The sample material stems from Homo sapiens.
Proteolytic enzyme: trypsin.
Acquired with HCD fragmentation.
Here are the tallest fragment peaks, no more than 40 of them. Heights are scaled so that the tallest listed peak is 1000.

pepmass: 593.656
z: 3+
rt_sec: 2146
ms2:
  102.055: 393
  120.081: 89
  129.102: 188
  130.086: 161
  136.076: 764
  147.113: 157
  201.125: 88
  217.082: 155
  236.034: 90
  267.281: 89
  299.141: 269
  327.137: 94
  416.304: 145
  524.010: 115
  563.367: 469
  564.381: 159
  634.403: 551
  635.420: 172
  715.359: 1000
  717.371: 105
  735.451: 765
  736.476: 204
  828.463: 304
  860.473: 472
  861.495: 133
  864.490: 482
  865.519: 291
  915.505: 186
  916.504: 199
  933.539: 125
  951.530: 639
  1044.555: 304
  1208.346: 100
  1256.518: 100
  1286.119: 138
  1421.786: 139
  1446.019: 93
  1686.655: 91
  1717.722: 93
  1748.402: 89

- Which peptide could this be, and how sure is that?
  IAREMNLSETAFIRK
Estimated probability: 99%

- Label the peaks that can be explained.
  y1 147.113, y3 416.304, y4 563.367, y5 634.403, y6 735.451, y7 864.490, y8 951.530, b6 715.359, y1-18 129.102, y1-17 130.086, internal LS 201.125, internal SE 217.082, imm E 102.055, imm F 120.081

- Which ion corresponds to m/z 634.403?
  Ion: y5. m/z: 634.403. Corresponds to the last 5 residues (AFIRK), charge 1+.

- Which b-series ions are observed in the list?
  b6.

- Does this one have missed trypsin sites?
  Missed cleavages: 2; C-terminal to R3 and R14.